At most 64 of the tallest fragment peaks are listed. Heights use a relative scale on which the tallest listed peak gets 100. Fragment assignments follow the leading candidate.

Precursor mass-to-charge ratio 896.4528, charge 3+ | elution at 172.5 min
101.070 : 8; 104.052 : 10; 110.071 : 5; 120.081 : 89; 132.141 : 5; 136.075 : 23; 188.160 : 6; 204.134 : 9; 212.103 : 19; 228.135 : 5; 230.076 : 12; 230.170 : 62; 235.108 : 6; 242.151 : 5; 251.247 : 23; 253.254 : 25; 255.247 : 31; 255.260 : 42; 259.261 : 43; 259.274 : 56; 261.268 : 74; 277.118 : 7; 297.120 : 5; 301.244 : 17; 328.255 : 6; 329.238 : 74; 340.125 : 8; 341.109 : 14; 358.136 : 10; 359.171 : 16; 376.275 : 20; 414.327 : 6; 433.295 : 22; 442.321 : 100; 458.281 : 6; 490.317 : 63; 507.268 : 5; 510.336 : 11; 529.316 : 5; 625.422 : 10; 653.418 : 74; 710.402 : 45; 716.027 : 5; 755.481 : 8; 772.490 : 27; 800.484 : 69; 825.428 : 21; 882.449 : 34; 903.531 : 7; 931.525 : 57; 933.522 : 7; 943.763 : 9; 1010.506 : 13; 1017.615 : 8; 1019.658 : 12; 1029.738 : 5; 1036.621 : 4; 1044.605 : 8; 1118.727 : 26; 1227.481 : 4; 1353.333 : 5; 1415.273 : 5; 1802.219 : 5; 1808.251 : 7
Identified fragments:
- y1 +K(tmt), 376.28
- y2 +G, 433.30
- y3 +G, 490.32
- y5 +GY, 710.40
- y6 +N(deam), 825.43
- y7 +G, 882.45
- y8 +Q, 1010.51
- b1 +(tmt)-V, 329.24
- b2 +I, 442.32
- b4 +PN, 653.42
- b5 +F, 800.48
- b6 +M, 931.53
- b7 +I, 1044.61
- a1, 301.24
- a2, 414.33
- a4, 625.42
- a5, 772.49
- a6, 903.53
- int(PN), 212.10
- int(GGD), 230.08
- int(IQ), 242.15
- int(FE), 277.12
- int(QGGD), 358.14
- int(PNF), 359.17
- imm. Q, 101.07
- imm. M, 104.05
- imm. F, 120.08
- imm. Y, 136.08
- tag ion, 230.17
Peptide candidates:
  (tmt)-VIPNFMIQGGDFEQGN(deam)GYGGK(tmt): secure
Elemental formula: C115[13C]8H185N27[15N]2O36S | Calculated mass: 2686.3467 Da | Explained intensity: 65% | Bonds covered: 13 of 20 | Organism: Mytilus galloprovincialis | Neutral mass: 2686.337 Da

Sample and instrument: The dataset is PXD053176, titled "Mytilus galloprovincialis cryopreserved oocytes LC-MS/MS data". Organism: Mytilus galloprovincialis. Conditions of this sample: material: oocytes; multiplexed conditions: seawater control, DMSO 1.5 M, ethylene glycol 1.5 M, each cryoprotectant with flash freezing or monitored slow freezing; fraction: 5. Proteins were subjected to digestion with trypsin. Instrument used: LTQ Orbitrap Elite.